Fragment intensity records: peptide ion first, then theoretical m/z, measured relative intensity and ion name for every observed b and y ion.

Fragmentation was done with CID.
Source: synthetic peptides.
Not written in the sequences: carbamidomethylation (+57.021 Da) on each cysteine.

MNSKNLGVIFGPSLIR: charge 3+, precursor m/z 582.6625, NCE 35
mz:175.119; h:2.0; id:y1
mz:246.091; h:1.0; id:b2
mz:288.203; h:4.0; id:y2
mz:293.190; h:19.0; id:y5++
mz:321.700; h:3.0; id:y6++
mz:333.123; h:4.0; id:b3
mz:373.187; h:1.0; id:b7++
mz:395.235; h:30.0; id:y7++
mz:401.287; h:3.0; id:y3
mz:422.721; h:16.0; id:b8++
mz:451.777; h:28.0; id:y8++
mz:461.218; h:3.0; id:b4
mz:479.263; h:48.0; id:b9++
mz:488.319; h:6.0; id:y4
mz:501.311; h:1.0; id:y9++
mz:552.797; h:100.0; id:b10++
mz:585.372; h:5.0; id:y5
mz:586.364; h:11.0; id:y11++
mz:629.834; h:1.0; id:b12++
mz:642.393; h:94.0; id:y6
mz:643.385; h:29.0; id:y12++
mz:673.350; h:3.0; id:b13++
mz:688.345; h:2.0; id:b6
mz:729.892; h:3.0; id:b14++
mz:745.366; h:5.0; id:b7
mz:750.948; h:8.0; id:y14++
mz:786.434; h:6.0; id:b15++
mz:789.462; h:68.0; id:y7
mz:807.970; h:9.0; id:y15++
mz:844.435; h:34.0; id:b8
mz:902.546; h:8.0; id:y8
mz:957.519; h:20.0; id:b9
mz:1104.587; h:1.0; id:b10
mz:1161.609; h:5.0; id:b11

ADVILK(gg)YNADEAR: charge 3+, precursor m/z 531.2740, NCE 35
mz:175.119; h:6.0; id:y1
mz:187.071; h:10.0; id:b2
mz:188.103; h:1.0; id:y3++
mz:245.616; h:1.0; id:y4++
mz:246.156; h:4.0; id:y2
mz:286.140; h:22.0; id:b3
mz:338.156; h:5.0; id:y6++
mz:375.199; h:7.0; id:y3
mz:377.727; h:1.0; id:b6++
mz:399.224; h:18.0; id:b4
mz:419.688; h:36.0; id:y7++
mz:459.258; h:4.0; id:b7++
mz:490.226; h:24.0; id:y4
mz:512.308; h:38.0; id:b5
mz:516.280; h:13.0; id:b8++
mz:540.757; h:37.0; id:y8++
mz:551.798; h:6.0; id:b9++
mz:561.263; h:18.0; id:y5
mz:597.299; h:90.0; id:y9++
mz:609.312; h:4.0; id:b10++
mz:653.841; h:100.0; id:y10++
mz:673.833; h:4.0; id:b11++
mz:675.306; h:13.0; id:y6
mz:703.375; h:30.0; id:y11++
mz:709.352; h:4.0; id:b12++
mz:754.446; h:13.0; id:b6
mz:760.889; h:6.0; id:y12++
mz:838.369; h:3.0; id:y7
mz:917.509; h:2.0; id:b7

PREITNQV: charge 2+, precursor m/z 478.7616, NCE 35
mz:246.145; h:8.2; id:y2
mz:254.161; h:8.2; id:b2
mz:356.193; h:12.2; id:b6++
mz:360.188; h:6.1; id:y3
mz:383.204; h:4.1; id:b3
mz:420.222; h:100.0; id:b7++
mz:430.235; h:6.1; id:y7++
mz:461.235; h:42.8; id:y4
mz:496.288; h:26.5; id:b4
mz:597.336; h:24.5; id:b5
mz:703.362; h:14.3; id:y6
mz:711.378; h:26.5; id:b6
mz:839.437; h:12.2; id:b7

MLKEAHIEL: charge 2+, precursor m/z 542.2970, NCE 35
mz:245.132; h:9.0; id:b2
mz:261.145; h:4.0; id:y2
mz:355.686; h:4.0; id:b6++
mz:356.187; h:2.0; id:y6++
mz:373.227; h:3.0; id:b3
mz:374.229; h:7.0; id:y3
mz:412.228; h:10.0; id:b7++
mz:420.235; h:17.0; id:y7++
mz:476.750; h:100.0; id:b8++
mz:502.269; h:6.0; id:b4
mz:511.287; h:12.0; id:y4
mz:573.307; h:5.0; id:b5
mz:582.325; h:6.0; id:y5
mz:710.365; h:22.0; id:b6
mz:711.367; h:16.0; id:y6
mz:823.449; h:33.0; id:b7
mz:839.462; h:24.0; id:y7
mz:952.546; h:6.0; id:y8

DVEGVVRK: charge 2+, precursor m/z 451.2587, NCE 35
mz:147.113; h:5.0; id:y1
mz:215.103; h:41.0; id:b2
mz:279.690; h:6.0; id:y5++
mz:303.214; h:11.0; id:y2
mz:344.145; h:60.0; id:b3
mz:378.206; h:2.0; id:b7++
mz:393.745; h:64.0; id:y7++
mz:401.167; h:13.0; id:b4
mz:402.282; h:40.0; id:y3
mz:500.235; h:9.0; id:b5
mz:501.351; h:13.0; id:y4
mz:558.372; h:100.0; id:y5
mz:599.304; h:2.0; id:b6
mz:687.415; h:85.0; id:y6
mz:755.405; h:14.0; id:b7

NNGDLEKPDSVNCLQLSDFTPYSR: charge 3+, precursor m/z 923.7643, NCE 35
mz:286.115; h:1.0; id:b3
mz:401.142; h:2.0; id:b4
mz:425.214; h:2.0; id:y3
mz:514.226; h:1.0; id:b5
mz:522.267; h:100.0; id:y4
mz:623.315; h:63.0; id:y5
mz:643.268; h:12.0; id:b6
mz:722.312; h:4.0; id:b13++
mz:743.853; h:2.0; id:y12++
mz:770.383; h:25.0; id:y6
mz:771.363; h:19.0; id:b7
mz:778.854; h:4.0; id:b14++
mz:800.875; h:4.0; id:y13++
mz:842.883; h:3.0; id:b15++
mz:850.409; h:3.0; id:y14++
mz:868.416; h:5.0; id:b8
mz:885.410; h:22.0; id:y7
mz:893.925; h:7.0; id:y15++
mz:942.941; h:1.0; id:b17++
mz:972.442; h:23.0; id:y8
mz:983.443; h:7.0; id:b9
mz:1000.455; h:22.0; id:b18++
mz:1064.012; h:9.0; id:y18++
mz:1070.475; h:2.0; id:b10
mz:1073.989; h:53.0; id:b19++
mz:1085.526; h:15.0; id:y9
mz:1124.513; h:82.0; id:b20++
mz:1128.534; h:10.0; id:y19++
mz:1169.543; h:9.0; id:b11
mz:1173.039; h:2.0; id:b21++
mz:1185.076; h:7.0; id:y20++
mz:1213.585; h:15.0; id:y10
mz:1242.589; h:3.0; id:y21++
mz:1254.571; h:9.0; id:b22++
mz:1271.100; h:3.0; id:y22++
mz:1283.586; h:6.0; id:b12
mz:1298.087; h:6.0; id:b23++
mz:1326.669; h:2.0; id:y11
mz:1328.121; h:2.0; id:y23++
mz:1443.617; h:2.0; id:b13
mz:1556.701; h:3.0; id:b14
mz:1600.742; h:2.0; id:y13

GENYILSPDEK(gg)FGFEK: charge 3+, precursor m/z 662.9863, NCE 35
mz:187.071; h:1.0; id:b2
mz:301.114; h:8.0; id:b3
mz:423.224; h:1.0; id:y3
mz:435.229; h:3.0; id:y6++
mz:464.178; h:21.0; id:b4
mz:480.245; h:5.0; id:y4
mz:499.751; h:3.0; id:y7++
mz:557.264; h:2.0; id:y8++
mz:577.262; h:23.0; id:b5
mz:605.791; h:86.0; id:y9++
mz:627.314; h:10.0; id:y5
mz:649.307; h:90.0; id:y10++
mz:680.823; h:2.0; id:b11++
mz:690.346; h:27.0; id:b6
mz:705.849; h:100.0; id:y11++
mz:762.391; h:95.0; id:y12++
mz:777.378; h:8.0; id:b7
mz:843.922; h:63.0; id:y13++
mz:856.402; h:1.0; id:b14++
mz:869.452; h:1.0; id:y6
mz:900.944; h:65.0; id:y14++
mz:920.923; h:1.0; id:b15++
mz:989.457; h:1.0; id:b9
mz:998.494; h:1.0; id:y7
mz:1210.574; h:3.0; id:y9
mz:1297.606; h:2.0; id:y10